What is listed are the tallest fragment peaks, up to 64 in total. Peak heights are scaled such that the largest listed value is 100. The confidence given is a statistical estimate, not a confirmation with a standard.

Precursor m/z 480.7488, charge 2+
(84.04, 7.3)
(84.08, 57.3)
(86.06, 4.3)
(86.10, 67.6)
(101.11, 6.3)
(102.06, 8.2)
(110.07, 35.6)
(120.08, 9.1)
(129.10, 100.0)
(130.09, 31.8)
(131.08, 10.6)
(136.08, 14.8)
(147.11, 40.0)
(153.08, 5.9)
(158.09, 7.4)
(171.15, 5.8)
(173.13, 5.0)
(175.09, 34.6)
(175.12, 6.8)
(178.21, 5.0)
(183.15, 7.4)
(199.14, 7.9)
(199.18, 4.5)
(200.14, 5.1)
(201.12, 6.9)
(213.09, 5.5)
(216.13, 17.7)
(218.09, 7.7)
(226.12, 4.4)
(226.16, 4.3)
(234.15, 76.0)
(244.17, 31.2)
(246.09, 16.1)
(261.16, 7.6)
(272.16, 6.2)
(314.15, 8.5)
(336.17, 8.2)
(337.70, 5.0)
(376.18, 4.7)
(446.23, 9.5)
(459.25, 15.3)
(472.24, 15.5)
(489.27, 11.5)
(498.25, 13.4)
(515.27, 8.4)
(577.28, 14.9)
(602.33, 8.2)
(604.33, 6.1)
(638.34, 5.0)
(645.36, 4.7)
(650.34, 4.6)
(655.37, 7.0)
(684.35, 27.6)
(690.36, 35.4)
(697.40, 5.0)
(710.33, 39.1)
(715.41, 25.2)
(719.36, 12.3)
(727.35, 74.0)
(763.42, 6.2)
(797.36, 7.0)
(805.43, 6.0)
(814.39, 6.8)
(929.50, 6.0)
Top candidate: (ac)-N(deam)LILDDSK (confidence 99%)
Modified residues: acetylation on the N-terminus and deamidation on N1 | Monoisotopic mass: 959.4811 Da | Error: +2.0 ppm | Share of listed intensity explained: 55% | Backbone bonds with an ion: 4 of 7 | Measured neutral mass: 959.483 Da
Peaks accounted for:
84.08,imm(K-17)
86.10,imm(L/I)
101.11,imm(K)
129.10,y1-18
130.09,y1-17
147.11,y1
216.13,y2-18
234.15,y2
472.24,parent-17^2
577.28,y5
690.36,y6
710.33,b6-17
727.35,b6
797.36,b7-17
814.39,b7

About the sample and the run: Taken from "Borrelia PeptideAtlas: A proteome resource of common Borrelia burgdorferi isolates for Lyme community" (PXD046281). In terms of species, the sample is from Borreliella burgdorferi. Sample details: run type: fraction series; strain: B31-5A4; extract: total proteome, high pH reversed-phase fractionation; fraction: fraction 14.